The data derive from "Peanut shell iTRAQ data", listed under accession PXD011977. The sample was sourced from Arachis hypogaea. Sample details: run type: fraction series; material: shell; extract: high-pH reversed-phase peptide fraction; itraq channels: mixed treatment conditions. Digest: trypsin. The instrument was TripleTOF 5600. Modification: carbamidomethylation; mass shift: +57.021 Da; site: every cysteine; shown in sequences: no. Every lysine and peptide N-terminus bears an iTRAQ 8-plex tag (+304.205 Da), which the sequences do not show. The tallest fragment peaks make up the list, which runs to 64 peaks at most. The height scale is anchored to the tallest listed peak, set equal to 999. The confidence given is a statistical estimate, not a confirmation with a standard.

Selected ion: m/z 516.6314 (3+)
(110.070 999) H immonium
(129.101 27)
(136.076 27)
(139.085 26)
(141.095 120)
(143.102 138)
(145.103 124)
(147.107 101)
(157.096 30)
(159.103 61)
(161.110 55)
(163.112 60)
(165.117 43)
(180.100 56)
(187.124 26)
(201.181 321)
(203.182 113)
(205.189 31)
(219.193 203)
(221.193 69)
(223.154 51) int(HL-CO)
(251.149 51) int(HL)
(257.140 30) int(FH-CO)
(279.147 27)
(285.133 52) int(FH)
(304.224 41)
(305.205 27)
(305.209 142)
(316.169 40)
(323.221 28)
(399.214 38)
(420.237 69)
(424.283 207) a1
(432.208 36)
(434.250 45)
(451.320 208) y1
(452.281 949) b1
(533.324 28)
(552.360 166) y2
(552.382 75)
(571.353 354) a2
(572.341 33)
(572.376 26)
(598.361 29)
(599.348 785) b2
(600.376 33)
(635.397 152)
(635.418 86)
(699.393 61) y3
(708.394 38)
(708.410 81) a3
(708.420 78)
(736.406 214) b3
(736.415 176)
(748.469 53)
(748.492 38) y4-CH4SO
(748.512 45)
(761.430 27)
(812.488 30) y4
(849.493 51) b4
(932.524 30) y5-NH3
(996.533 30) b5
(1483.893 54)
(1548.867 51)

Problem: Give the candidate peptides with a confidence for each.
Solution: FFHLM[Oxidation]TK - 0.99

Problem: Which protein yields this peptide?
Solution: Bet v I/Major latex protein domain-containing protein (Ahy_B08g090263, A0A444XZU4), residues 34 to 40; number of other genes with the same peptide: 2.

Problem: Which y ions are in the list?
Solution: y1, y2, y3 and y4.

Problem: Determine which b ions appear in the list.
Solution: b1, b2, b3, b4 and b5.